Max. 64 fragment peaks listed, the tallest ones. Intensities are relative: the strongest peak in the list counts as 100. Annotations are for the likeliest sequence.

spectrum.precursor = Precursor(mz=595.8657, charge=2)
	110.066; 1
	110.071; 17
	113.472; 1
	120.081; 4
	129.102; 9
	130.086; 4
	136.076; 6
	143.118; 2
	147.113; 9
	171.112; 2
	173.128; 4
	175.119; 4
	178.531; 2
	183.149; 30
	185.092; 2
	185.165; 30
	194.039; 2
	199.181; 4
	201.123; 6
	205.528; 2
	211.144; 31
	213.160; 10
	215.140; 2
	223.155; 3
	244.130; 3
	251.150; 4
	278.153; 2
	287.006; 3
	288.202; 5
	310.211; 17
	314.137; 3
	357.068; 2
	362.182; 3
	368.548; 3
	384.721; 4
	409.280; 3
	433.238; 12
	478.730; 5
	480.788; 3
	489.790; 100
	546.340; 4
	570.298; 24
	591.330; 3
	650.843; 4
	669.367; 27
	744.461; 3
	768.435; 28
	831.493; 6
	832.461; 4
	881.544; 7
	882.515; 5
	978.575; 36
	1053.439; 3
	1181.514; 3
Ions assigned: y1 at 147.113 | y4 at 433.238 | y5 at 570.298 | y6 at 669.367 | y7 at 768.435 | y7 2+ at 384.721 | y9 at 978.575 | y9 2+ at 489.790 | b2 at 213.160 | b3 at 310.211 | y1-H2O at 129.102 | y1-NH3 at 130.086 | y9-H2O 2+ at 480.788 | a2 at 185.165 | internal IP-CO at 183.149 | internal IP at 211.144 | internal PLVV at 409.280 | internal PLVVH at 546.340 | H immonium at 110.071
Call: VIPLVVHSAQK 0.99
PTMs: none
Chemical formula: C55H95N15O14
Matched intensity: 77%
Neutral mass: 1189.717 Da
Order not fixed by the main ion series: V1-I2, S8-Q10

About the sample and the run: The sample material stems from Homo sapiens. MS2 fragmentation method: HCD.